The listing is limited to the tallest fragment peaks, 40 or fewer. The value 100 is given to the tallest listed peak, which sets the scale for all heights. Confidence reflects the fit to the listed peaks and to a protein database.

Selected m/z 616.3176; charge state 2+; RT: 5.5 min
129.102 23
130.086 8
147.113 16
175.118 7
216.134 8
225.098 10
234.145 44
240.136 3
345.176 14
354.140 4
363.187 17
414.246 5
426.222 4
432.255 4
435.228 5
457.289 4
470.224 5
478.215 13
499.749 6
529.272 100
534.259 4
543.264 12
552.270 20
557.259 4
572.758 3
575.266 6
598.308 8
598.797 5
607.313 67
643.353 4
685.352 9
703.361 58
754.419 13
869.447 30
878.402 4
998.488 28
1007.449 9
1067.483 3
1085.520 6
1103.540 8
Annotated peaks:
y1 +K	147.113
y2 +S	234.145
y3 +E	363.187
y4 +D	478.215
y6 +PK	703.361
b4	414.246
b5 +D	529.272
b7 +PK	754.419
b8 +D	869.447
b8^2	435.228
b9 +E	998.488
b9^2	499.749
b10 +S	1085.520
b10^2	543.264
y1-H2O	129.102
y1-NH3	130.086
y2-H2O	216.134
y3-H2O	345.176
y6-H2O	685.352
b3-H2O	240.136
b8-H2O^2	426.222
b10-H2O^2	534.259
prec-H2O^2	607.313
int(PKDE)	470.224
int(PKDES)	557.259
Match: GTVRDPKDESK (0.99)
Mods: none | Share of listed intensity explained: 84% | Protein: NAD-dependent epimerase/dehydratase domain-containing protein (AXG93_3105s1010, A0A176WLD9) | Precursor neutral mass: 1230.621 Da | Stretches of unproven order: G1-R4, P6-K7

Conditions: Sample source (organism): Marchantia polymorpha. Sample conditions: run type: fraction series; material: thallus with rhizoids; pooled conditions: Tak-1, Tak-2, Mpfer-1, Mpmri-1; extract: strong cation exchange fractionation; fraction: SCX fraction 8. Digestion of the proteins employed trypsin. For these measurements the instrument was Q Exactive Plus and fragmentation was done by HCD.